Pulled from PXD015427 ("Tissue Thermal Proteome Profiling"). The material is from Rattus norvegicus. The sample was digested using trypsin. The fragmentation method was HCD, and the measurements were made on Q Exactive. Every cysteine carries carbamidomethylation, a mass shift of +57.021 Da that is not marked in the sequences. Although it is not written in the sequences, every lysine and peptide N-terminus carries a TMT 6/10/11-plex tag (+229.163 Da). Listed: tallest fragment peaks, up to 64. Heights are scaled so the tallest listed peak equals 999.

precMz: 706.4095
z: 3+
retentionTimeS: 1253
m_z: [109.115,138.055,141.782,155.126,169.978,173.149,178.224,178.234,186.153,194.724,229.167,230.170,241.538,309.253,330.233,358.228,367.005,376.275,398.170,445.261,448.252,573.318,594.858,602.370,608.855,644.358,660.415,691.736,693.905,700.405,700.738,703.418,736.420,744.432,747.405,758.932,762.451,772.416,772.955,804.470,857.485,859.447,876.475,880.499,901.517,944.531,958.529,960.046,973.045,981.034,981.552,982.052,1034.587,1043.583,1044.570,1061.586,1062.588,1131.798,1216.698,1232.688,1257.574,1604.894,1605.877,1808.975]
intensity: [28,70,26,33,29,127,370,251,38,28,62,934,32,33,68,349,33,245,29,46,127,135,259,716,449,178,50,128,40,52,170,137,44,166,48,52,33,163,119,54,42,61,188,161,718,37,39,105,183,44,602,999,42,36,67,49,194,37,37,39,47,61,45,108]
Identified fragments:
| m/z | ion |
|---|---|
| 376.275 | y1 |
| 602.370 | y3 |
| 703.418 | y4 |
| 804.470 | y5 |
| 901.517 | y6 |
| 772.955 | y10^2+ |
| 880.499 | y12^2+ |
| 358.228 | b1 |
| 445.261 | b2 |
| 573.318 | b3 |
| 644.358 | b4 |
| 772.416 | b5 |
| 859.447 | b6 |
| 1216.698 | b7 |
| 608.855 | b7^2+ |
| 330.233 | a1 |
| 700.405 | p-H2O^3+ |
| 700.738 | p-NH3^3+ |
| 230.170 | intact tag |
Assignment: QSQAQSKPTTPEK
Certainty: near certain
Mods: only the fixed ones
Monoisotopic mass: 2116.2097 Da
Precursor mass error: -1.4 ppm
Explained intensity: 48%
Bond coverage: 11 of 12
Source protein: Brefeldin A-inhibited guanine nucleotide-exchange protein 2 (Arfgef2, Q7TSU1)
Position in protein: 235-247
Species: Rattus norvegicus
Measured neutral mass: 2116.207 Da